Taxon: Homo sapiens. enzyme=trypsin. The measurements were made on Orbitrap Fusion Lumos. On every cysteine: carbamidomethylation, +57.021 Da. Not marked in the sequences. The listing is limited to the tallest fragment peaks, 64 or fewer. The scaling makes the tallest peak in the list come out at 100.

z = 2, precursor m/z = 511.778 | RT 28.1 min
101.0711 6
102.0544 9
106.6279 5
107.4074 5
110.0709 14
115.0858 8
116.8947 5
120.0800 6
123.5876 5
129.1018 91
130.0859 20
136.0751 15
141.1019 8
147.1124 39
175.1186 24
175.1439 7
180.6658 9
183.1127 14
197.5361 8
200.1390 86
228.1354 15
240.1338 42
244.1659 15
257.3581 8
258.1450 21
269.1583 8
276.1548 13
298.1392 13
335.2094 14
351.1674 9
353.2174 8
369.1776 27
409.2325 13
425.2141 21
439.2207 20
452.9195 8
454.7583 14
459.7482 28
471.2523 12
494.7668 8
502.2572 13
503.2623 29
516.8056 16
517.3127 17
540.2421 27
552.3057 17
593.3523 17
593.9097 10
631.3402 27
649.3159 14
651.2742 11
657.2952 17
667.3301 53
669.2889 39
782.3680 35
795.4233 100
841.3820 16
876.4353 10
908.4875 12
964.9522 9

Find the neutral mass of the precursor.
Computed: 1021.541 Da. Method: (m/z − 1.00728) × 2.

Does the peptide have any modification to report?
Modifications to report: none.

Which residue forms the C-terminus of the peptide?
Lysine (K)

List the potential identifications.
NLKDIYEK (high)

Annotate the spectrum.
[(147.1124, "y1+"), (276.1548, "y2+"), (439.2207, "y3+"), (552.3057, "y4+"), (667.3301, "y5+"), (795.4233, "y6+"), (454.7583, "y7++"), (228.1354, "b2+"), (471.2523, "b4+"), (876.4353, "b7+"), (129.1018, "y1-H2O+"), (130.0859, "y1-NH3+"), (258.1450, "y2-H2O+"), (649.3159, "y5-H2O+"), (200.1390, "a2+"), (503.2623, "precursor-NH3++"), (102.0544, "imm E"), (136.0751, "imm Y")]

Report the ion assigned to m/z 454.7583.
m/z 454.7583 = y7++; the last 7 residues (LKDIYEK), charge 2+.